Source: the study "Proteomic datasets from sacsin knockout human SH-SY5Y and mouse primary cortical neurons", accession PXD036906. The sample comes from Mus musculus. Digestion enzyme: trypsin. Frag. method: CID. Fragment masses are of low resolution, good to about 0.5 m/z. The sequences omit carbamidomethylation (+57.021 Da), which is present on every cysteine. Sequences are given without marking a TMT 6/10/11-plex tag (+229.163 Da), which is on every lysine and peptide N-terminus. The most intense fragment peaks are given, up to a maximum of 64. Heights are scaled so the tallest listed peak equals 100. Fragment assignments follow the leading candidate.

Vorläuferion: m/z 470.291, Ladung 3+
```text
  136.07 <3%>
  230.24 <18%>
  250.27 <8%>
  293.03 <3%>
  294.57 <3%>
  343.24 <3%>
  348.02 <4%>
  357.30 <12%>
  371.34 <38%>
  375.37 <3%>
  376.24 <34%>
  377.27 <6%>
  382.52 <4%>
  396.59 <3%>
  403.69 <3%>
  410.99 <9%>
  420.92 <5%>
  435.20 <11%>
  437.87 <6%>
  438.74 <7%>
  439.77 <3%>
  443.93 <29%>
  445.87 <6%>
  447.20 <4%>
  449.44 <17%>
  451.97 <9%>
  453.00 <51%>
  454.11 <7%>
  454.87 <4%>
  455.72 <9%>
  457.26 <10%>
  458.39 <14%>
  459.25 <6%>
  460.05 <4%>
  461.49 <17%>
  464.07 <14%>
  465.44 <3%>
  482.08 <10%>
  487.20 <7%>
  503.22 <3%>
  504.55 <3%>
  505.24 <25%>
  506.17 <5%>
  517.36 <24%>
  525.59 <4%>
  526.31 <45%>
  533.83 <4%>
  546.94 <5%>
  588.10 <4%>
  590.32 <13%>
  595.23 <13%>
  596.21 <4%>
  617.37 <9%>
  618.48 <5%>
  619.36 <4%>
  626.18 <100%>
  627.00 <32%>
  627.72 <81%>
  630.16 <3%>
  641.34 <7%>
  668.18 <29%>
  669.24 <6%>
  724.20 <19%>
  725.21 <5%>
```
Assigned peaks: 376.24 is y1, 505.24 is y2, 668.18 is y3, 455.72 is y5++, 533.83 is y6++, 343.24 is b1, 250.27 is b2++, 371.34 is b4++, 453.00 is b5++, 517.36 is b6++, 487.20 is y2-H2O, 443.93 is b5-H2O++, 136.07 is Imm-Y, 377.27 is y1 M+1, 506.17 is y2 M+1, 669.24 is y3 M+1
Peptide matches: {"IRLEYEK": "strong"}
Monoisotopic mass: 1407.8491 Da | Intensity explained: 33% | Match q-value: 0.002 | Protein match: Myosin phosphatase Rho-interacting protein (Mprip, Q5SWZ5) | Location: 1697-1703 | Precursor neutral mass: 1407.851 Da | Order not fixed by the main ion series: L3-E4